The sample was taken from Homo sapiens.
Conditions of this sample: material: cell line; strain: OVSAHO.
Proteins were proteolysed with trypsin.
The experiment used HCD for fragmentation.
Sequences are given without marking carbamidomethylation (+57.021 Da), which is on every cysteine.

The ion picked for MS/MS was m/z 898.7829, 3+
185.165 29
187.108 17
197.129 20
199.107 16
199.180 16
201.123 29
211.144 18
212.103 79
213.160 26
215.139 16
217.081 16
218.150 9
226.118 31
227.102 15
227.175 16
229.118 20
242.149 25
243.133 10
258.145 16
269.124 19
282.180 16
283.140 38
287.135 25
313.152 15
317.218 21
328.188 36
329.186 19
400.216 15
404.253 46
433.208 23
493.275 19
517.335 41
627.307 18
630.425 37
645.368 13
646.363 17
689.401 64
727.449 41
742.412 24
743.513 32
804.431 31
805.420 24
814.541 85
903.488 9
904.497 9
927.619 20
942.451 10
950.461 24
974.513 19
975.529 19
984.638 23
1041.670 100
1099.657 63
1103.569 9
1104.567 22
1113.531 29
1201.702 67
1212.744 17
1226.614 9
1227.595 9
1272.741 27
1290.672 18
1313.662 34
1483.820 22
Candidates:
  GTQLMNGTSM[Oxidation]SSPNACGGIALILSGLK, probability 50%
  GTQLM[Oxidation]NGTSMSSPNACGGIALILSGLK, probability 45%
Protein match: Tripeptidyl-peptidase 2 (TPP2, P29144)
Species: Homo sapiens
Peak assignments for the first candidate:
185.165 29 none
187.108 17 none
197.129 20 none
199.107 16 none
199.180 16 none
201.123 29 none
211.144 18 none
212.103 79 none
213.160 26 none
215.139 16 none
217.081 16 none
218.150 9 none
226.118 31 none
227.102 15 none
227.175 16 none
229.118 20 none
242.149 25 internal GIA
243.133 10 none
258.145 16 internal LSG
269.124 19 b3-H2O
282.180 16 none
283.140 38 internal PNA
287.135 25 b3
313.152 15 none
317.218 21 y3
328.188 36 none
329.186 19 none
400.216 15 b4
404.253 46 y4
433.208 23 none
493.275 19 none
517.335 41 y5
627.307 18 none
630.425 37 y6
645.368 13 none
646.363 17 none
689.401 64 none
727.449 41 none
742.412 24 y15 2+
743.513 32 y7
804.431 31 none
805.420 24 none
814.541 85 y8
903.488 9 none
904.497 9 none
927.619 20 y9
942.451 10 none
950.461 24 none
974.513 19 none
975.529 19 none
984.638 23 y10
1041.670 100 y11
1099.657 63 none
1103.569 9 none
1104.567 22 none
1113.531 29 none
1201.702 67 y12
1212.744 17 none
1226.614 9 none
1227.595 9 none
1272.741 27 y13
1290.672 18 none
1313.662 34 none
1483.820 22 y15